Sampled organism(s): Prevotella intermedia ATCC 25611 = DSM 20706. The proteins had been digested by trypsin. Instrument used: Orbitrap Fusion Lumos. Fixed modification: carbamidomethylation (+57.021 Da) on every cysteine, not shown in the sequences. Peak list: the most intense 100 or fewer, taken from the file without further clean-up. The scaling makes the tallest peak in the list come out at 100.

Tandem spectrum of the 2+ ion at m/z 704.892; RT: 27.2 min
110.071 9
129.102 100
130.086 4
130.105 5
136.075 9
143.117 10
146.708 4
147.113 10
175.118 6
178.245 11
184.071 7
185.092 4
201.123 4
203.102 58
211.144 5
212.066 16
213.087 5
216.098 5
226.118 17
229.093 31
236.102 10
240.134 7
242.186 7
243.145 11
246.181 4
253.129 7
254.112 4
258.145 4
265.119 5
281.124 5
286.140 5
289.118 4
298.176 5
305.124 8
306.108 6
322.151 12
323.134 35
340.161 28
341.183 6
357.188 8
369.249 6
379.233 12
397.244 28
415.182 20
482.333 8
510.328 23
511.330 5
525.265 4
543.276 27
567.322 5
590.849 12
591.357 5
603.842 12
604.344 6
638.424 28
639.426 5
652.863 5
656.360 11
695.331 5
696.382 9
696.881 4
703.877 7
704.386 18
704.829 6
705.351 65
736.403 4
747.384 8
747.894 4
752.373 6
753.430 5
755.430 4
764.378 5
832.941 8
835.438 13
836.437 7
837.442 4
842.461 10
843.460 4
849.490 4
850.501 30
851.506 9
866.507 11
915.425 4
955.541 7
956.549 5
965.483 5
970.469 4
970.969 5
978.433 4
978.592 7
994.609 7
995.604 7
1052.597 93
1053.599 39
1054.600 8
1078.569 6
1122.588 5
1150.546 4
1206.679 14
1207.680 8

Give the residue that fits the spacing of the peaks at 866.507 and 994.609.
Measured gap 128.102 versus residue mass 128.095: a match to lysine (K).

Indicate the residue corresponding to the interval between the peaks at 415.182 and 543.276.
Gap: 128.094 | Match: lysine (K) | Residue mass: 128.095

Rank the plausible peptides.
NNKPLSVIKPDPS (0.99)

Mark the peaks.
1052.597 [y10], 203.102 [y2], 1053.599 [y10 isotope], 229.093 [b2], 397.244 [int. PLSV], 638.424 [int. PLSVIK], 340.161 [b3-NH3], 543.276 [y5], 510.328 [int. PLSVI], 415.182 [y4], 212.066 [b2-NH3], 1206.679 [b11], 590.849 [y11++], 603.842 [b11++], 656.360 [y6], 866.507 [b8], 842.461 [y8], 696.382 [prec-NH3++], 357.188 [b3], 1054.600 [y10 2nd isotope], 1207.680 [b11 isotope], 955.541 [y9], 995.604 [b9 isotope], 994.609 [b9], 604.344 [b11++ isotope], 341.183 [int. KPD], 591.357 [y11++ isotope], 753.430 [b7], 511.330 [int. PLSVI isotope], 298.176 [int. PLS], 639.426 [int. PLSVIK isotope], 956.549 [y9 isotope], 567.322 [b5], 843.460 [y8 isotope], 755.430 [y7], 696.881 [prec-NH3++ isotope], 736.403 [b7-NH3], 185.092 [y2-H2O], 525.265 [y5-H2O]

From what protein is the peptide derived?
Interpain A (pin0048, A9J7N5), residues 150 to 162; the same sequence is also encoded elsewhere (other genes: 12).

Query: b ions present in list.
b2, b3, b5, b7, b8, b9 and b11.

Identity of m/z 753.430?
At m/z 753.430: b7, corresponding to the first 7 residues (NNKPLSV), charge 1+.